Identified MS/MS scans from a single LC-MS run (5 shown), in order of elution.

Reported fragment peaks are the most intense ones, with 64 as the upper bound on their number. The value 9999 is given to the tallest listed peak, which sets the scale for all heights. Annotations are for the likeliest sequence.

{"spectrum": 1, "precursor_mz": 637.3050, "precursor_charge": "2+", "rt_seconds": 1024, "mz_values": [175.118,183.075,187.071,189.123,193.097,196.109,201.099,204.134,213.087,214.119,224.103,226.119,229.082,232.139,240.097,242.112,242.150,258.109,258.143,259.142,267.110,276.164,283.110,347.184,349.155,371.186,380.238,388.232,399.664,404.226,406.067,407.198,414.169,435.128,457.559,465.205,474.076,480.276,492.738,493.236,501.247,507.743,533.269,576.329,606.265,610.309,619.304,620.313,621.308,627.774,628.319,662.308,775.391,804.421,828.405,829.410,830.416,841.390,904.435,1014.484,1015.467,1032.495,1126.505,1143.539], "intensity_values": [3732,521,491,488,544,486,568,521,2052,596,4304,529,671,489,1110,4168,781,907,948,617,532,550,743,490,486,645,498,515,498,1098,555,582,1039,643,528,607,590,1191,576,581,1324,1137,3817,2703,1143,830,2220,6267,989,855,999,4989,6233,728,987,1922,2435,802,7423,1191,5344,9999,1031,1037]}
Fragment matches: 175.118 [y1], 276.164 [y2], 404.226 [y3], 533.269 [y4], 662.308 [y5], 775.391 [y6], 904.435 [y7], 1032.495 [y8], 242.112 [b2], 259.142 [y2-NH3], 1014.484 [y8-H2O], 1015.467 [y8-NH3], 507.743 [y8-H2O++], 1143.539 [y9-NH3], 224.103 [b2-H2O], 214.119 [a2], 240.097 [internal QE-H2O], 258.109 [internal QE]
Ranked matches: {"[+42.0106]-AQQELEEQTR": "confident"}
Formula: C51H84N16O22 | Taxon: Homo sapiens

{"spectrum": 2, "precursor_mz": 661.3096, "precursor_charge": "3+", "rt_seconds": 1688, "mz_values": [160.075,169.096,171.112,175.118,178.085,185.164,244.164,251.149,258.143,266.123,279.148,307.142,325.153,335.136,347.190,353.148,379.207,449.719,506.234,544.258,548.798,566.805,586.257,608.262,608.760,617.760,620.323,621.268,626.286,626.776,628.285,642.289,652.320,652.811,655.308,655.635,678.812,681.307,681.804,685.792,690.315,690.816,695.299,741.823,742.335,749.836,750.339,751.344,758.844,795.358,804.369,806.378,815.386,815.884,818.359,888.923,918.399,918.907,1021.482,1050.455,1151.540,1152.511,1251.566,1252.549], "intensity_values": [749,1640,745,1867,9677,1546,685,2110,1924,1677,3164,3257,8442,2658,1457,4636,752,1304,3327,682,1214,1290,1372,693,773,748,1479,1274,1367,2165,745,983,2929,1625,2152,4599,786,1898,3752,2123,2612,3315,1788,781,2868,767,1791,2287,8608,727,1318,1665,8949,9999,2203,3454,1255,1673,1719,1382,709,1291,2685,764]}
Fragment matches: 347.190 [y3], 449.719 [y7++], 1251.566 [y10], 626.286 [y10++], 690.315 [y11++], 758.844 [y12++], 506.234 [y12+++], 815.386 [y13++], 888.923 [y14++], 353.148 [b2], 749.836 [b11++], 818.359 [b12++], 918.399 [b14++], 258.143 [y2-H2O], 681.307 [y11-H2O++], 681.804 [y11-NH3++], 806.378 [y13-H2O++], 335.136 [b2-H2O], 178.085 [a1], 325.153 [a2], 655.308 [parent-H2O+++], 655.635 [parent-NH3+++], 251.149 [internal LH], 266.123 [internal HQ], 379.207 [internal LHQ], 690.816 [y11++ 13C], 815.884 [y13++ 13C], 918.907 [b14++ 13C]
Ranked matches: {"[+42.0106]-YFLHQSHEEREHAEK": "confident"}
Formula: C87H124N26O28 | Taxon: Homo sapiens

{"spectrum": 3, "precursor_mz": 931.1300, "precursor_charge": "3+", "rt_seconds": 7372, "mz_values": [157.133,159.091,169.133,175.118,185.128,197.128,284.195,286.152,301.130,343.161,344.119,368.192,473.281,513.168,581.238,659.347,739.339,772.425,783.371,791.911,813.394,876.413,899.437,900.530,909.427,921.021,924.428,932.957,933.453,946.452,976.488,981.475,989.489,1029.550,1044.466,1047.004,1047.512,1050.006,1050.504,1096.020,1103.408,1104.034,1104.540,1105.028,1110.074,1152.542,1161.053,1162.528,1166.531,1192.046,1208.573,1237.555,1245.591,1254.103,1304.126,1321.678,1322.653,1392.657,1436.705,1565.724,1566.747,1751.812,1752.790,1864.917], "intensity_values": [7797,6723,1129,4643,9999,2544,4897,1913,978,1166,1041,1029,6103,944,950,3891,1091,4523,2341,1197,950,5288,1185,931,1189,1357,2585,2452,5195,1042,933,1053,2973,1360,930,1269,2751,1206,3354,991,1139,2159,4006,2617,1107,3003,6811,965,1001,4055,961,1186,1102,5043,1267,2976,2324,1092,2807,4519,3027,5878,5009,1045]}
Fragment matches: 175.118 [y1], 473.281 [y4], 659.347 [y6], 772.425 [y7], 900.530 [y8], 1029.550 [y9], 1321.678 [y11], 1436.705 [y12], 1565.724 [y13], 783.371 [y13++], 1751.812 [y14], 876.413 [y14++], 1864.917 [y15], 932.957 [y15++], 989.489 [y16++], 1047.004 [y17++], 1104.034 [y18++], 1161.053 [y19++], 1254.103 [y20++], 185.128 [b2], 284.195 [b3], 813.394 [b7], 924.428 [y15-NH3++], 1152.542 [y19-NH3++], 1245.591 [y20-NH3++], 157.133 [a2], 286.152 [internal VW], 301.130 [internal WN], 343.161 [internal NDL], 344.119 [internal NND], 159.091 [immonium W], 933.453 [y15++ 13C], 1047.512 [y17++ 13C], 1104.540 [y18++ 13C]
Ranked matches: {"AIVWNNDLLWEDYEEKLADQAVR isolated at M+1": "fairly confident"}
Formula: C126H188N32O40 | Taxon: Homo sapiens

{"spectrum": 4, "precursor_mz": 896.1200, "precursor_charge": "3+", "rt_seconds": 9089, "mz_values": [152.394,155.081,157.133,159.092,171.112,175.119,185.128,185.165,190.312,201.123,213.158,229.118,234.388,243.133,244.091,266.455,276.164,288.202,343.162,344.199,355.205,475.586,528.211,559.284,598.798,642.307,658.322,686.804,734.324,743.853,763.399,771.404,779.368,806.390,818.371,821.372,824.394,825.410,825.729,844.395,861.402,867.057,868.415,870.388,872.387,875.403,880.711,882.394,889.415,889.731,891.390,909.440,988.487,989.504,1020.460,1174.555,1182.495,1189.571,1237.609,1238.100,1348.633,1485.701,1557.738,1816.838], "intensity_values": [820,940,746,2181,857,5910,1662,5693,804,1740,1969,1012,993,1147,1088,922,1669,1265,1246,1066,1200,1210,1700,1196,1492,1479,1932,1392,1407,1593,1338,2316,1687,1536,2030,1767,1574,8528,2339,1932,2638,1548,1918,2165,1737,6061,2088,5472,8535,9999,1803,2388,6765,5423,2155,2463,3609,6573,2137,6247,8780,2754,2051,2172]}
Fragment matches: 175.119 [y1], 288.202 [y2], 988.487 [y8], 1174.555 [y9], 1348.633 [y11], 1485.701 [y12], 1237.609 [y21++], 213.158 [b2], 185.165 [a2], 658.322 [internal PGFENI], 159.092 [immonium W]
Ranked matches: {"VLPGFENILFAHSSWYTYAAMLR": "fairly confident"}
Formula: C128H184N30O32S | Taxon: Homo sapiens

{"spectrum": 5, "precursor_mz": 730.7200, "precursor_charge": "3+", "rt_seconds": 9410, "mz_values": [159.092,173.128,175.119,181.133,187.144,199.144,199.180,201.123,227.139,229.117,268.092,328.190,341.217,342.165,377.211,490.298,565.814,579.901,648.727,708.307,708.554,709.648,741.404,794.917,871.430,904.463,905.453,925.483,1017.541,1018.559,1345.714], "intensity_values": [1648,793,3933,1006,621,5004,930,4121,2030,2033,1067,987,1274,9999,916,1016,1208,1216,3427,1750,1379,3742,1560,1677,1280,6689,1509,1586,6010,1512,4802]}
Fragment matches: 175.119 [y1], 377.211 [y3], 490.298 [y4], 741.404 [y6], 904.463 [y7], 1017.541 [y8], 565.814 [y9++], 1345.714 [y11], 794.917 [y13++], 227.139 [b2], 342.165 [b3], 199.144 [a2], 201.123 [internal DL-CO], 229.117 [internal DL], 159.092 [immonium W]
Ranked matches: {"[+42.0106]-LADLFGWSQLIYNHITTR": "confident"}
Formula: C102H152N26O28 | Taxon: Homo sapiens

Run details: Taxon: Homo sapiens. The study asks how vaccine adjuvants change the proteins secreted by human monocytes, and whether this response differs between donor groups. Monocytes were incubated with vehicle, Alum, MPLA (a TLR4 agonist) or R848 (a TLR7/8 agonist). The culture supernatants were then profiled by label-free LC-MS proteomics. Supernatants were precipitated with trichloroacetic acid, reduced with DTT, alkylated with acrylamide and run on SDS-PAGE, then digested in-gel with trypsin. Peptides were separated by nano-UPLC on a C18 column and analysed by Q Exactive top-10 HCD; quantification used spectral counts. Enzymatic digestion was performed using trypsin. MS/MS fragmentation: HCD.